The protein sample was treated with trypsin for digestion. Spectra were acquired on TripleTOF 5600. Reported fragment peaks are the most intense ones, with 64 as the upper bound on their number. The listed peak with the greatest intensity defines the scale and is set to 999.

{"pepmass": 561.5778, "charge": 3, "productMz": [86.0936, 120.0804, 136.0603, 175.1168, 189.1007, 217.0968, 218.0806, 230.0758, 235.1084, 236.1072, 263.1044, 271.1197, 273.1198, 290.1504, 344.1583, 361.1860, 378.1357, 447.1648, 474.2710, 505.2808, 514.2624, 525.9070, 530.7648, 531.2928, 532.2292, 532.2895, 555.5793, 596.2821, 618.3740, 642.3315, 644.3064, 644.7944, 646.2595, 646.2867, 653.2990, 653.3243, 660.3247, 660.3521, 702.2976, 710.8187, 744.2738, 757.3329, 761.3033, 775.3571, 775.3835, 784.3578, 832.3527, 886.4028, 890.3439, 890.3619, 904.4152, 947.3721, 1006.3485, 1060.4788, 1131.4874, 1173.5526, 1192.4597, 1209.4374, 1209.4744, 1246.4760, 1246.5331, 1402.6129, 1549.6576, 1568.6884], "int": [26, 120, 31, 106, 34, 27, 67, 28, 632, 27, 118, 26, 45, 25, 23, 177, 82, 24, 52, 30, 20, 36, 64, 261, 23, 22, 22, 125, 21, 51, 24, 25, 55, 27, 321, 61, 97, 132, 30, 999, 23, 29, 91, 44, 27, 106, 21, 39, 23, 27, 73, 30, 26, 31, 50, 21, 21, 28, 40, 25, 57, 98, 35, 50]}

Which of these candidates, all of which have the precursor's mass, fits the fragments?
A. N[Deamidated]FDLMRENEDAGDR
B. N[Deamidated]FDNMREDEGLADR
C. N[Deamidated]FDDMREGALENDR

Option B, N[Deamidated]FDNMREDEGLADR.

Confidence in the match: 99%
Ions assigned: imm. L/I (86.09), imm. F (120.08), y1+ (175.12), a2+ (235.11), b2+ (263.10), y2-NH3+ (273.12), y2+ (290.15), y3-NH3+ (344.16), y3+ (361.19), b3+ (378.14), y4+ (474.27), y5-NH3+ (514.26), y9++ (530.76), y5+ (531.29), parent-H2O+++ (555.58), y10++ (596.28), y6-H2O+ (642.33), y11-H2O++ (644.31), y11-NH3++ (644.79), y11++ (653.30), y6+ (660.32), y12-NH3++ (702.30), y12++ (710.82), y7-H2O+ (757.33), b6-H2O+ (761.30), y7+ (775.36), y13++ (784.36), y8-H2O+ (886.40), b7-H2O+ (890.34), y8+ (904.42), b8-NH3+ (1006.35), y10-H2O+ (1173.55), b10+ (1209.44), y12-H2O+ (1402.61), y13-H2O+ (1549.66)